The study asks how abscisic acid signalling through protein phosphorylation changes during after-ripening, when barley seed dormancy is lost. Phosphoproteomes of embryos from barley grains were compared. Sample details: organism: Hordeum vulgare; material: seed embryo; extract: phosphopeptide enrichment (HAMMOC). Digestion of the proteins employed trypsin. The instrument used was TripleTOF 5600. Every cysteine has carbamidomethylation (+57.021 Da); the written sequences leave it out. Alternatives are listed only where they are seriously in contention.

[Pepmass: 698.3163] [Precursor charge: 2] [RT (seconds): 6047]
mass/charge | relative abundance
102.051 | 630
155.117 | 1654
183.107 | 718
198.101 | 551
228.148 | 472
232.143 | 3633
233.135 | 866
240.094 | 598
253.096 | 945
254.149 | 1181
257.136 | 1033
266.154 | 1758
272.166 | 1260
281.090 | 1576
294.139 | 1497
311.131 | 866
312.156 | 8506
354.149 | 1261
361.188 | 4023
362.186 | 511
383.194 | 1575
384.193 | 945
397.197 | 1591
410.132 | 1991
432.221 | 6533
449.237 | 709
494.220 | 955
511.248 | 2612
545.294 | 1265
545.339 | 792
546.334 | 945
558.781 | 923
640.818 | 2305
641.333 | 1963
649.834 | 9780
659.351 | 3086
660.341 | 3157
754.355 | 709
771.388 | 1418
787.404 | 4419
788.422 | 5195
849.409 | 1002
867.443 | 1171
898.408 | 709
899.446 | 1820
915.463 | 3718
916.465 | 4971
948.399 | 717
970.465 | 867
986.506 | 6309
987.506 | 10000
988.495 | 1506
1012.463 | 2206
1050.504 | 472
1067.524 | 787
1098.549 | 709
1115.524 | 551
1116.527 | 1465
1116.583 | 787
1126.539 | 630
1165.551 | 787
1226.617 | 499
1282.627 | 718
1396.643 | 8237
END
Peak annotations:
232.14,y2
361.19,y3
432.22,y4
545.29,y5
659.35,y6
787.40,y7
915.46,y8
986.51,y9
1115.52,y10
281.09,b2
410.13,b3
641.33,y6-H2O
449.24,y8-H2O²⁺
312.16,b3-H3PO4
383.19,b4-H3PO4
511.25,b5-H3PO4
253.10,a2
Peptide call: S[+79.9663]LEAQQNLAEGR, probability 99%
PTMs: phosphorylation on S1
Molecular formula: C53H91N18O24P
Theoretical neutral mass: 1394.6191 Da
Precursor mass error: -0.8 ppm
Matched intensity: 39%
Backbone bonds with an ion: 9 of 11
Residues the ladder does not order: S1-L2, G11-R12